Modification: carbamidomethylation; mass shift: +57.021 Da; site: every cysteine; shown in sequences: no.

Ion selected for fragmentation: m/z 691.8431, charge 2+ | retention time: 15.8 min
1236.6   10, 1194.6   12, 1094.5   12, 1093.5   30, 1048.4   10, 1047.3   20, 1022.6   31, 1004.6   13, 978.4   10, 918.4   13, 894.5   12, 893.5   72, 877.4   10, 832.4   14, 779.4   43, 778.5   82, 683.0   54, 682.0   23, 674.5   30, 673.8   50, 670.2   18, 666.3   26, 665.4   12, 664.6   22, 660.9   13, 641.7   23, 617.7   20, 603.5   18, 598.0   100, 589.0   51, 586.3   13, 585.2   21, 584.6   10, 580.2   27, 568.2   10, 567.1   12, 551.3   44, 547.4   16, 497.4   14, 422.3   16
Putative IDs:
- TSTAENIDEFKK (0.99)
Mods: none; Calculated mass: 1381.6725 Da; Precursor error: -0.6 ppm; Share of listed intensity explained: 47%; Measured neutral mass: 1381.672 Da
Explained peaks: y3 at 422.3, y4 at 551.3, y5 at 666.3, y6 at 779.4, y7 at 893.5, y8 at 1022.6, y9 at 1093.5, y9(2+) at 547.4, y10 at 1194.6, y10(2+) at 598.0, b8 at 832.4, b11 at 1236.6, precursor-18(2+) at 683.0, y7 iso1 at 894.5, y9 iso1 at 1094.5

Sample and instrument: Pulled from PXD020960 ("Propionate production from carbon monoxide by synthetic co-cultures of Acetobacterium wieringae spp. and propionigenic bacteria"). The study covers Acetobacterium wieringae and Anaerotignum neopropionicum DSM 3847. Sample details: strain: Acetobacterium wieringae strain JM + Anaerotignum neopropionicum DSM 3847; material: cell pellet; treatment: carbon monoxide with 20 mM acetate; medium: basal medium with 1 mM formate, 0.1 g/L yeast extract, 20 mM acetate, CO/N2/CO2 (50:30:20) headspace; time: day 4; extract: SDS lysate, in-gel trypsin digest; fraction: gel slice 2. Protease used: trypsin. Instrument = LTQ Orbitrap; fragmentation = CID. Fragment m/z values are accurate only to about 0.5.